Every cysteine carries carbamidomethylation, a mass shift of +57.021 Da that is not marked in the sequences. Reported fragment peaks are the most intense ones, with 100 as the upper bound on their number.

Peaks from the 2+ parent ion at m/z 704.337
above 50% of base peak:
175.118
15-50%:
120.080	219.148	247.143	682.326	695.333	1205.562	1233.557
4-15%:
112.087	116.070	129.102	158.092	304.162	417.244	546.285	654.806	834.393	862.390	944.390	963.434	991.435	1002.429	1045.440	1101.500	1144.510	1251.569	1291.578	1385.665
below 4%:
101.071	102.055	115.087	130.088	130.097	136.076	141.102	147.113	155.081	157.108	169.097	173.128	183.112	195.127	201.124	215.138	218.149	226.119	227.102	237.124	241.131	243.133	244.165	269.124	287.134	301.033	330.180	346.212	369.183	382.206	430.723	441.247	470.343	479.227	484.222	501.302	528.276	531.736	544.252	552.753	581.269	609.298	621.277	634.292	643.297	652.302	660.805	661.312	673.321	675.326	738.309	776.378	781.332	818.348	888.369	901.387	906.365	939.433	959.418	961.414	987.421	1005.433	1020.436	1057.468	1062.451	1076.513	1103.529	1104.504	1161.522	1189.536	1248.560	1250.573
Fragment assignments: none
Call: no reliable match

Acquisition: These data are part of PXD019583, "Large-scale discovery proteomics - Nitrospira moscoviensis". This sample is of Nitrospira moscoviensis origin. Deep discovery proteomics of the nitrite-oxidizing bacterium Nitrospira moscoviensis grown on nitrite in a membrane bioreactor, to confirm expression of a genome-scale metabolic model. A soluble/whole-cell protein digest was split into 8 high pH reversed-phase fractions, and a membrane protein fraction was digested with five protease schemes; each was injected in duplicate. Recorded for this sample: run type: fraction series; strain: M-1; genome: NZ_CP011801.1; material: cells; medium: NOB mineral salts medium with nitrite; setting: membrane bioreactor, steady state; extract: soluble protein fraction, high pH reversed-phase fractionated; fraction: high pH fraction 3. Proteolysis: trypsin. MS/MS acquired on Q Exactive.